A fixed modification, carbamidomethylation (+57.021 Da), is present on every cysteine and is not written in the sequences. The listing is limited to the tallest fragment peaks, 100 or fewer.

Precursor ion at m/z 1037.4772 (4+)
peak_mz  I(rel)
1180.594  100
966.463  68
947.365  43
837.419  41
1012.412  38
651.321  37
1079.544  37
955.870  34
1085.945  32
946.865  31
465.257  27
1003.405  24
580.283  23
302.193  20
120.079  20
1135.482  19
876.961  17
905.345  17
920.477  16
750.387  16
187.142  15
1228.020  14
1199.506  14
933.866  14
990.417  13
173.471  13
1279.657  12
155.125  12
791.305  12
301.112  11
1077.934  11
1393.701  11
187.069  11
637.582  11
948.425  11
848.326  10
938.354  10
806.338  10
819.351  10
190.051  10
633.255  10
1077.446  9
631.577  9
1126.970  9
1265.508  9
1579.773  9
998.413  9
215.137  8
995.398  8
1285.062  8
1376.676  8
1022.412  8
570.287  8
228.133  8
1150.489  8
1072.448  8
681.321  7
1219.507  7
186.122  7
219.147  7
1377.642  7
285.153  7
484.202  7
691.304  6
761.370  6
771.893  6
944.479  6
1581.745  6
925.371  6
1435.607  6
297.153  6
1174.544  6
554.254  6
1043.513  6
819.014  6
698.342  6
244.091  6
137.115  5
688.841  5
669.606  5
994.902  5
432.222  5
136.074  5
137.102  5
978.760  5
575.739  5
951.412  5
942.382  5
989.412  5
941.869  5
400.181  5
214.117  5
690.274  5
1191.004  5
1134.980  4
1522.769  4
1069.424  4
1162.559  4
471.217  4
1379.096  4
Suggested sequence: DQGSR[Label:13C(6)15N(4)]HDSEQDNSDNNTIFVQGLGENVTIESVADYFK[Label:13C(6)15N(2)]
Confidence: almost certain, 99%
PTMs: a heavy SILAC label on R5 and a heavy SILAC label on K37
Calculated monoisotopic mass: 4145.8805 Da
Protein match: RNA-binding protein FUS (FUS, P35637)
Position in protein: 270-306
Organism: Homo sapiens
Interpreted peaks:
Imm-F: 120.079
Imm-Y: 136.074
y1-H2O+: 137.115
y1+: 155.125
int(NV-CO): 186.122
int(GE): 187.069
int(TI-CO): 187.142
int(NV): 214.117
int(TI): 215.137
int(VQ): 228.133
b2+: 244.091
int(VQG): 285.153
b3+: 301.112
y2+: 302.193
int(GENV): 400.181
int(FVQG): 432.222
y3+: 465.257
b5+: 554.254
b10++: 575.739
y4+: 580.283
b11++: 633.255
b17+++: 637.582
y5+: 651.321
y12-NH3++: 688.841
b12++: 690.274
b6+: 691.304
y6+: 750.387
b14++: 791.305
b7+: 806.338
b22+++: 819.014
b22+++ isotope: 819.351
y7+: 837.419
b15++: 848.326
b16++: 905.345
b17-H2O++: 946.865
b17-NH3++: 947.365
b17++: 955.870
y8+: 966.463
b18-H2O++: 1003.405
b18++: 1012.412
b9+: 1022.412
y9+: 1079.544
b19++: 1085.945
b20-NH3++: 1126.970
b20++: 1135.482
y10+: 1180.594
b21-NH3++: 1191.004
b21++: 1199.506
b22-NH3++: 1219.507
b22++: 1228.020
b11+: 1265.508
y11+: 1279.657
y12-NH3+: 1376.676
y12+: 1393.701
y14+: 1579.773

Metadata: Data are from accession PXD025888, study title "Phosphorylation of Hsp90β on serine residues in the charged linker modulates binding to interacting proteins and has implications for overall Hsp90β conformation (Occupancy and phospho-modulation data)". The biological material was derived from Homo sapiens. Which instrument? Orbitrap Fusion.